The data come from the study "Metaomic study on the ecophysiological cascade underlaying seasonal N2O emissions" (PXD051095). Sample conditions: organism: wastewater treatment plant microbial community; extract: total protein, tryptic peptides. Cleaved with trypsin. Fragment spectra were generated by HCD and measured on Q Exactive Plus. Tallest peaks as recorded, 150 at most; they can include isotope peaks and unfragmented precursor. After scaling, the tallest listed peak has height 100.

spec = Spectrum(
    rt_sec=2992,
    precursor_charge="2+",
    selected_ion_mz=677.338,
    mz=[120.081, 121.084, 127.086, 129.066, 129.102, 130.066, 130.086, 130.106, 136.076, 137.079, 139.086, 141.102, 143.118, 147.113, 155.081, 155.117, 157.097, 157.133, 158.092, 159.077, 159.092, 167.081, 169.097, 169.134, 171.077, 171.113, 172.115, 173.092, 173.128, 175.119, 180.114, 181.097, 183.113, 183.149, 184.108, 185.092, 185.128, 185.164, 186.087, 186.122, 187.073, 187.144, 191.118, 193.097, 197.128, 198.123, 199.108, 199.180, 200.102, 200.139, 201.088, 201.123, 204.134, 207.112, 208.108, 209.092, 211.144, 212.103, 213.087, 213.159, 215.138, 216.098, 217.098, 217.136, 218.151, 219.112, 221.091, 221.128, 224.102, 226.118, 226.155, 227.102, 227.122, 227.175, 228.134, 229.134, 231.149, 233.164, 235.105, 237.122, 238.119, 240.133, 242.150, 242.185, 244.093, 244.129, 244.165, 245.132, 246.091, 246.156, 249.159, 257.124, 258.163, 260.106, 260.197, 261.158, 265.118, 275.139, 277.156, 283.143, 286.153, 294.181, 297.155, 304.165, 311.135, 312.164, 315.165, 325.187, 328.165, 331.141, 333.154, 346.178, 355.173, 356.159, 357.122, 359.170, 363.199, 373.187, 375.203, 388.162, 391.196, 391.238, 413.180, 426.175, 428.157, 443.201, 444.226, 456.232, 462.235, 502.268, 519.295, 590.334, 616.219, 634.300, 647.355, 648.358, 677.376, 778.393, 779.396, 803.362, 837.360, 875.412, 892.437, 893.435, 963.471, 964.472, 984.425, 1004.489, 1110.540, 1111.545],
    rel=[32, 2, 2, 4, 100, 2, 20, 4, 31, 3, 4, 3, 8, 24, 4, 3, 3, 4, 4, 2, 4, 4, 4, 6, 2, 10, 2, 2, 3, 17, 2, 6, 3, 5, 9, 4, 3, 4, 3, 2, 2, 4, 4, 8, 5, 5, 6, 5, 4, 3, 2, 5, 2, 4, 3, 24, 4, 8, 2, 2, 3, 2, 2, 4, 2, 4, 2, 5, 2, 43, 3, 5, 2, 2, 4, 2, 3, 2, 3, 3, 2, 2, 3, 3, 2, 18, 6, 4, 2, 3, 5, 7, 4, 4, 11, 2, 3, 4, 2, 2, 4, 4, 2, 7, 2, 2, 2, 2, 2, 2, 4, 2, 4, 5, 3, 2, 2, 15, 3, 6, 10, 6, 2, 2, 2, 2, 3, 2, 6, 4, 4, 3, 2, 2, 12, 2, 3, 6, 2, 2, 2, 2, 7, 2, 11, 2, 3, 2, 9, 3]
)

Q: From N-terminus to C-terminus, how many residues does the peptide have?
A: The peptide is 12 residues long.

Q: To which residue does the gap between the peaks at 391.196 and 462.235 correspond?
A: Gap of 71.039 observed, consistent with residue mass 71.037 for alanine (A).

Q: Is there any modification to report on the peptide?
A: None to report.

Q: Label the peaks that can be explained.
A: 129.102 -> y1-H2O | 226.118 -> b2-H2O | 120.081 -> imm(F) | 147.113 -> y1 | 130.086 -> y1-NH3 | 244.129 -> b2 | 373.187 -> b3-H2O | 647.355 -> y6 | 963.471 -> y9 | 260.197 -> y2 | 391.196 -> b3 | 1110.540 -> y10 | 892.437 -> y8 | 257.124 -> int. GAQ | 778.393 -> y7 | 391.238 -> y3 | 388.162 -> int. MGAQ | 462.235 -> b4 | 227.102 -> b2-NH3 | 245.132 -> b2 isotope | 333.154 -> int. FAN | 130.106 -> y1-H2O isotope | 519.295 -> y4 | 260.106 -> int. MGA | 502.268 -> y4-NH3 | 1111.545 -> y10 isotope | 590.334 -> y5 | 444.226 -> b4-H2O | 242.185 -> y2-H2O | 363.199 -> a3 | 227.122 -> b2-H2O isotope | 964.472 -> y9 isotope | 121.084 -> imm(F) isotope | 875.412 -> y8-NH3 | 331.141 -> int. AQM | 893.435 -> y8 isotope | 648.358 -> y6 isotope | 779.396 -> y7 isotope

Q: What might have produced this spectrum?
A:
- DKFANMGAQMLK - almost certain

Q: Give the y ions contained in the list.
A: y1, y2, y3, y4, y5, y6, y7, y8, y9 and y10.

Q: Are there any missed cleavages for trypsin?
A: Number missed: 1, directly after K2.